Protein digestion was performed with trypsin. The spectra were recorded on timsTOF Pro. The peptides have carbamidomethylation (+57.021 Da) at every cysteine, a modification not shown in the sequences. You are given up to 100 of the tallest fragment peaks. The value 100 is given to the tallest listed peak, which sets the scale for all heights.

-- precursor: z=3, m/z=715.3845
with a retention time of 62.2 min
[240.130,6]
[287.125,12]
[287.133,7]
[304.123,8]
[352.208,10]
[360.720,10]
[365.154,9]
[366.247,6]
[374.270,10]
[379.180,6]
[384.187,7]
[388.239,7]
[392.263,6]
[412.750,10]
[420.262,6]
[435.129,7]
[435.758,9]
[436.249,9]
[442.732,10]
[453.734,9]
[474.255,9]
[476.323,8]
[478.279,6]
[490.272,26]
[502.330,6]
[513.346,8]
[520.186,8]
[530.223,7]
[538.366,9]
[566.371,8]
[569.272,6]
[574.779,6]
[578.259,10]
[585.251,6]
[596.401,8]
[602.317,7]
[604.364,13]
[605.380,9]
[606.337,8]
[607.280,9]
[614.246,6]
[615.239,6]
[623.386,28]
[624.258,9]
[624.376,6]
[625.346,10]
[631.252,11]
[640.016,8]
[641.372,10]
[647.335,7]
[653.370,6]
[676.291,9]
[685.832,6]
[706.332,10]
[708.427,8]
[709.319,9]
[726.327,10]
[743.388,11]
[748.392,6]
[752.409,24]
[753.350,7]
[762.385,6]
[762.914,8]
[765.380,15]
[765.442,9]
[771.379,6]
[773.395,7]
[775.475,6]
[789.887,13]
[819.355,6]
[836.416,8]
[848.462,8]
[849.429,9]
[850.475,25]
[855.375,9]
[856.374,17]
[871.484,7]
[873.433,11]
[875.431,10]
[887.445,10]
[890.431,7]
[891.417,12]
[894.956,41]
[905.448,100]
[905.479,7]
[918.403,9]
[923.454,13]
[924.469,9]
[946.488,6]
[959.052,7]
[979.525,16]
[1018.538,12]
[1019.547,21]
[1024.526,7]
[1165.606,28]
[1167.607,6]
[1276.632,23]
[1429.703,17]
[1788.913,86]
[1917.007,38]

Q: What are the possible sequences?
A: NLKPLGPMQFLGDEETVKK
Reliability: secure

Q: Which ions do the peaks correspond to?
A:
m/z 352.208: b7-NH3++
m/z 360.720: b7++
m/z 374.270: y3+
m/z 436.249: b4-NH3+
m/z 490.272: b9++
m/z 538.366: a5+
m/z 566.371: b5+
m/z 604.364: y5+
m/z 605.380: b6-H2O+
m/z 623.386: b6+
m/z 647.335: y11++
m/z 762.385: b14-NH3++
m/z 789.887: y14++
m/z 887.445: y8-H2O+
m/z 894.956: y16++
m/z 905.448: y8+
m/z 979.525: b9+
m/z 1018.538: y9+
m/z 1165.606: y10+
m/z 1276.632: y11-NH3+
m/z 1788.913: y16+
m/z 1917.007: y17+